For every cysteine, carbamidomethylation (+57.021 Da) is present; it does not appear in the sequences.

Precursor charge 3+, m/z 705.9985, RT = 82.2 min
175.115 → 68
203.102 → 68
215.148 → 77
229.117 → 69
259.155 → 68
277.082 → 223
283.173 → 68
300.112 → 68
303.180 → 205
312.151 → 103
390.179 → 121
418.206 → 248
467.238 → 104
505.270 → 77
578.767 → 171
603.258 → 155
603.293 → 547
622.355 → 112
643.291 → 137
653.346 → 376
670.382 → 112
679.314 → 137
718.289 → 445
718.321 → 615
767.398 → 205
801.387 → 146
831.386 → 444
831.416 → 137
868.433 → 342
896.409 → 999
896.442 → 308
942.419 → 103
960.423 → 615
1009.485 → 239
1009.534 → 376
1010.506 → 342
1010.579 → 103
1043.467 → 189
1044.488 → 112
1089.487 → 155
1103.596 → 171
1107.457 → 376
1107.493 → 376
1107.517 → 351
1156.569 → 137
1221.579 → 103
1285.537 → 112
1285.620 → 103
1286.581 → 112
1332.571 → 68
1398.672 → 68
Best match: RFYSVNELM[Oxidation]ELDNADQR - 99%
PTMs: oxidation on M9 | Calculated mass: 2114.9691 Da | Explained intensity: 45% | Bond coverage: 11 of 16 | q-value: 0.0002 | Protein: ATP-binding cassette sub-family D member 4 (D915_008838, A0A4E0R2E0) | Organism: Fasciola hepatica | Measured neutral mass: 2114.974 Da | Order taken from the database: R1-Y3, S4-V5, N13-A14, Q16-R17
Peak annotations: LD internal 229.117, y2 303.180, y3 418.206, b3 467.238, b9++ 578.767, y5 603.293, b10++ 643.291, b5 653.346, y6 718.321, b6 767.398, y7 831.386, a7 868.433, b7 896.442, y8-H2O 942.419, y8 960.423, y9 1107.457, y11-NH3 1332.571, b11 1398.672

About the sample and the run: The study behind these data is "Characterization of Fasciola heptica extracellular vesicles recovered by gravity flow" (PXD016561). The sample under study is from Fasciola hepatica. Conditions of this sample: material: extracellular vesicles from excretory-secretory products; time: adult stage, 5 h culture; extract: gravity flow dialysis isolation. Proteolysis: trypsin.